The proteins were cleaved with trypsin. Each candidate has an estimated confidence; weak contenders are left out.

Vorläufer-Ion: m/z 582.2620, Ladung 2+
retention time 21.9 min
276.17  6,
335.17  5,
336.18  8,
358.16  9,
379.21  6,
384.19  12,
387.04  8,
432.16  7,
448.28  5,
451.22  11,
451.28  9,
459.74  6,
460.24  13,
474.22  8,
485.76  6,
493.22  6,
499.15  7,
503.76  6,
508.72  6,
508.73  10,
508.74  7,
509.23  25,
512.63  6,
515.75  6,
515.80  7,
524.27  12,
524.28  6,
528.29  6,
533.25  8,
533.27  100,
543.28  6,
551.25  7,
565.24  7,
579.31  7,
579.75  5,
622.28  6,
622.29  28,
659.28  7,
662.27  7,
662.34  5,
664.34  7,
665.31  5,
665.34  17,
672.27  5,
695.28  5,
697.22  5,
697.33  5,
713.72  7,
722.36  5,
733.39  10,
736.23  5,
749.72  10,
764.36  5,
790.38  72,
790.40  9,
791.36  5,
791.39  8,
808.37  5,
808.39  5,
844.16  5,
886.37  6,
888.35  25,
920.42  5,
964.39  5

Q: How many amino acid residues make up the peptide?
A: Residues: 10.

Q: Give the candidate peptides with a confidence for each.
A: FKGS(ph)LSEGMK, probability 98%

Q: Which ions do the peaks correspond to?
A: y3 (335.17), y5 (551.25), y6 (664.34), y8 (888.35), y9^2 (508.73), b2 (276.17), b8 (886.37), y8-H3PO4 (790.38), y9-H3PO4^2 (459.74), precursor-H3PO4^2 (533.27)

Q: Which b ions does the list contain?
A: b2 and b8.

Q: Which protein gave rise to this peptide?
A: Serine/threonine-protein kinase PRP4 homolog (PRP4K, Q13523), residues 504 to 513.

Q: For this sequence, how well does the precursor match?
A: From the calculated m/z, 582.2620, an error of +0.1 ppm follows.

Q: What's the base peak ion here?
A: The peak at m/z 533.27 is precursor-H3PO4^2: the whole peptide after loss of phosphoric acid.